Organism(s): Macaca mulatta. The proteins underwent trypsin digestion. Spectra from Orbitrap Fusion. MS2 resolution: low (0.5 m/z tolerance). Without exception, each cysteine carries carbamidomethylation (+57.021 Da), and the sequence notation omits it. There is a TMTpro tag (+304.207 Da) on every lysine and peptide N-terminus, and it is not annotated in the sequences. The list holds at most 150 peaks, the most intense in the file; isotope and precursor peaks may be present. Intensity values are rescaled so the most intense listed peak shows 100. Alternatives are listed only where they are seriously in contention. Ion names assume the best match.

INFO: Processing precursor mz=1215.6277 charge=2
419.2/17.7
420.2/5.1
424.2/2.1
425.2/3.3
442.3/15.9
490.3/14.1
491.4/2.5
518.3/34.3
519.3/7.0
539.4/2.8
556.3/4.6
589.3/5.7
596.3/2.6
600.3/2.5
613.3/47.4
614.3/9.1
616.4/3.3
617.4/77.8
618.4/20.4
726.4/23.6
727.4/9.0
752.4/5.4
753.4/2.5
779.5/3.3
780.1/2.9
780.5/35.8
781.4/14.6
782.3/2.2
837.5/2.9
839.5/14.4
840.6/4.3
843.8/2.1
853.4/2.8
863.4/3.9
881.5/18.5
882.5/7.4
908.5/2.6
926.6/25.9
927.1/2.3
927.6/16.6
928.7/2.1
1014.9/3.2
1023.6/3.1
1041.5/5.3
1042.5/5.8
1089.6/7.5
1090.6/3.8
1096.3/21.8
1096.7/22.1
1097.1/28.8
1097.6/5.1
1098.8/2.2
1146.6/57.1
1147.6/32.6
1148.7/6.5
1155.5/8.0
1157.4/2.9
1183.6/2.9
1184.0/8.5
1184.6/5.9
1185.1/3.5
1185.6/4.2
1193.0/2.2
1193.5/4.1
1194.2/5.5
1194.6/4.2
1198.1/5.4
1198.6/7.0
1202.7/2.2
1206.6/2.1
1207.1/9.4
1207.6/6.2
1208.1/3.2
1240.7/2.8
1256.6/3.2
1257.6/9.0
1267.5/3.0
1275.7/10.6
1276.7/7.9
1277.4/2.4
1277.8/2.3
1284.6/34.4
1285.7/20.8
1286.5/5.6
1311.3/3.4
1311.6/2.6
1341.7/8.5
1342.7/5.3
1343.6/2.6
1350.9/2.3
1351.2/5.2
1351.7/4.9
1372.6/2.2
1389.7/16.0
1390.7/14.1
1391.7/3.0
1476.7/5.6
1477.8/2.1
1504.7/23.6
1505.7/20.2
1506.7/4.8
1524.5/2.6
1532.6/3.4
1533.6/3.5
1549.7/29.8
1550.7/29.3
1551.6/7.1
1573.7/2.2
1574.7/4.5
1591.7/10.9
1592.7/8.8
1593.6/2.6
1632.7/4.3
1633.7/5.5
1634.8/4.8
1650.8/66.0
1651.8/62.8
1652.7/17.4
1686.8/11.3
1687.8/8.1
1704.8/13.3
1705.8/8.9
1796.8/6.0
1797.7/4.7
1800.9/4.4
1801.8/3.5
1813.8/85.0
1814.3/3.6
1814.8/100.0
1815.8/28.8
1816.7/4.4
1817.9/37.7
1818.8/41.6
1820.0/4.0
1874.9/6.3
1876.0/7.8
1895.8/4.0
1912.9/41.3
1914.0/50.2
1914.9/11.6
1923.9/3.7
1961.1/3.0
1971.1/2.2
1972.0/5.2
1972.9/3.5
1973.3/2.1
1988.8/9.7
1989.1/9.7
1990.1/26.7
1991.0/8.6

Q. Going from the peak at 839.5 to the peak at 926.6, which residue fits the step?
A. The separation is 87.1, consistent with serine (S) at residue mass 87.0.

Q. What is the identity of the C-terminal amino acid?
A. Arginine (R).

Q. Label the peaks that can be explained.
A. b1 = 419.2; b1 M+1 = 420.2; y4-NH3 = 425.2; y4 = 442.3; a2 = 490.3; b2 = 518.3; b2 M+1 = 519.3; y5-NH3 = 539.4; y5 = 556.3; a3 = 589.3; y6-NH3 = 596.3; b3-NH3 = 600.3; y6 = 613.3; y6 M+1 = 614.3; b3 = 617.4; b3 M+1 = 618.4; y7 = 726.4; y7 M+1 = 727.4; a4 = 752.4; b4 = 780.5; b4 M+1 = 781.4; y8 = 839.5; y8 M+1 = 840.6; a5 = 853.4; b5 = 881.5; b5 M+1 = 882.5; y9-H2O = 908.5; y9 = 926.6; b6-H2O = 1023.6; b6 = 1041.5; y10 = 1089.6; y10 M+1 = 1090.6; y11 = 1146.6; y11 M+1 = 1147.6; b7 = 1155.5; a8 = 1256.6; y12-H2O = 1257.6; b8-NH3 = 1267.5; y12 = 1275.7; y12 M+1 = 1276.7; b8 = 1284.6; b8 M+1 = 1285.7; b9 = 1341.7; b9 M+1 = 1342.7; y13 = 1389.7; y13 M+1 = 1390.7; a10 = 1476.7; b10 = 1504.7; b10 M+1 = 1505.7; y14 = 1549.7; y14 M+1 = 1550.7; b11-H2O = 1573.7; b11-NH3 = 1574.7; b11 = 1591.7; b11 M+1 = 1592.7; y15-H2O = 1632.7; y15-NH3 = 1633.7; y15-NH3 M+1 = 1634.8; y15 = 1650.8; y15 M+1 = 1651.8; b12-H2O = 1686.8; b12 = 1704.8; b12 M+1 = 1705.8; y16-NH3 = 1796.8; y16-NH3 M+1 = 1797.7; b13-NH3 = 1800.9; b13-NH3 M+1 = 1801.8; y16 = 1813.8; b13 = 1817.9; b13 M+1 = 1818.8; b14 = 1874.9; b14 M+1 = 1876.0; y17 = 1912.9; y17 M+1 = 1914.0; b15 = 1988.8

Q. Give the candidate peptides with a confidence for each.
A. NVVYTCNEGYSLIGNPVAR - 99%

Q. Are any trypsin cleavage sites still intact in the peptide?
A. Missed cleavages: none.